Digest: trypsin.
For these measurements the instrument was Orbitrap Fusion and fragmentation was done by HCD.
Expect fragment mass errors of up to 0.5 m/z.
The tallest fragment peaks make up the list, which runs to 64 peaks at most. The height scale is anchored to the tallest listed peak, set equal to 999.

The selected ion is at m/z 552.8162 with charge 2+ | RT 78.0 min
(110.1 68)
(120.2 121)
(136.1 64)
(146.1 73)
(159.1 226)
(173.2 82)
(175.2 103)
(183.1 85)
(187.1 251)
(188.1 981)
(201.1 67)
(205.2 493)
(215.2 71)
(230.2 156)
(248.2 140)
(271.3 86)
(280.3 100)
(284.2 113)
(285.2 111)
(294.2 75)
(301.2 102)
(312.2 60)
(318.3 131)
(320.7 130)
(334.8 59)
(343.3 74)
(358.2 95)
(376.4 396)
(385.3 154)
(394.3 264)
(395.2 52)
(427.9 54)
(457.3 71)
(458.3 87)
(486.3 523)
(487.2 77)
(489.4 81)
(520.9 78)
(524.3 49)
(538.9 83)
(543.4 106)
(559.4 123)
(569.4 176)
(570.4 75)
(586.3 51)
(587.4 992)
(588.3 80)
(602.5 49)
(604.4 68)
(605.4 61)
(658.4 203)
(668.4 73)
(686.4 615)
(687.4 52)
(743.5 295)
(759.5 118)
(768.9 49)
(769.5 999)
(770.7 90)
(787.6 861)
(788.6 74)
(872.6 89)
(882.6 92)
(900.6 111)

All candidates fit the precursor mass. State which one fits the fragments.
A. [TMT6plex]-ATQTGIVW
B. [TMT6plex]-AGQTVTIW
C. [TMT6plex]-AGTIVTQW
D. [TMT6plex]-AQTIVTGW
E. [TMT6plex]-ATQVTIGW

Best fit: B

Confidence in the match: 0.99
Peak identities: 205.2 y1+, 318.3 y2+, 301.2 b1+, 358.2 b2+, 486.3 b3+, 587.4 b4+, 686.4 b5+, 787.6 b6+, 900.6 b7+, 187.1 y1-H2O+, 569.4 b4-H2O+, 668.4 b5-H2O+, 769.5 b6-H2O+, 882.6 b7-H2O+, 458.3 a3+, 559.4 a4+, 658.4 a5+, 759.5 a6+, 159.1 imm(W), 487.2 b3+ 13C, 588.3 b4+ 13C, 687.4 b5+ 13C, 770.7 b6-H2O+ 13C, 788.6 b6+ 13C